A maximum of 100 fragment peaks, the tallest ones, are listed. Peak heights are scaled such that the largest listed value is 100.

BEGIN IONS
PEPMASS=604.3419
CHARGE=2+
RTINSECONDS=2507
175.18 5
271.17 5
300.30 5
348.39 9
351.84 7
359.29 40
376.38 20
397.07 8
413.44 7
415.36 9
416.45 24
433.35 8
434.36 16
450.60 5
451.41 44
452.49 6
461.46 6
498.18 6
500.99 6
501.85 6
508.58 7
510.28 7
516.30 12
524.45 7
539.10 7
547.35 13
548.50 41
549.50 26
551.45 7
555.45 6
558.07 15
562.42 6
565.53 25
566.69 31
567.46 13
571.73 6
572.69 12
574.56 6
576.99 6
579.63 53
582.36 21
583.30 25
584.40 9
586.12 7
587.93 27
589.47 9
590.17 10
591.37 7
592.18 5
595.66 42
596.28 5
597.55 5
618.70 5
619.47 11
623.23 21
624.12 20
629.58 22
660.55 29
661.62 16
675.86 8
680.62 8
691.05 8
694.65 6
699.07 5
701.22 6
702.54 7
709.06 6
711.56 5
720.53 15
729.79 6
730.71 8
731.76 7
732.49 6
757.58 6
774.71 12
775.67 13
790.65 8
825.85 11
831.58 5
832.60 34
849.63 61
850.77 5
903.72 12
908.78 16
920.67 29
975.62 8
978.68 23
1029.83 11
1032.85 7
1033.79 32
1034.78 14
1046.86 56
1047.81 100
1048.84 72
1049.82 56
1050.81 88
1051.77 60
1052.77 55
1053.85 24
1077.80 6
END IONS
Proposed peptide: (tmtpro)-AGWTEALR, probability 99%
Chemical formula: C48[13C]7H87N13[15N]2O15 | Monoisotopic mass: 1206.6682 Da | Bonds covered: 7 of 7 | Source protein: Threonylcarbamoyl-AMP synthase (YRDC, Q86U90) | Location: 64-71 | Neutral mass: 1206.669 Da | Order taken from the database: none
Explained peaks: 175.18 y1 | 359.29 y3 | 589.47 y5 | 775.67 y6 | 832.60 y7 | 376.38 b1 | 433.35 b2 | 619.47 b3 | 720.53 b4 | 849.63 b5 | 920.67 b6 | 1033.79 b7 | 757.58 y6-H2O | 415.36 b2-H2O | 702.54 b4-H2O | 831.58 b5-H2O | 348.39 a1 | 595.66 prec-H2O(2+) | 850.77 b5 isotope | 1034.78 b7 isotope

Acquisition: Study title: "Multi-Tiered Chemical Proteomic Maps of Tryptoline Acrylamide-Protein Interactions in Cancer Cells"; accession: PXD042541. Source organism: Homo sapiens. Sample details: strain: Ramos; material: cells. Protein digestion was performed with trypsin. The method of fragmentation was CID. Fragment m/z values are accurate only to about 0.5.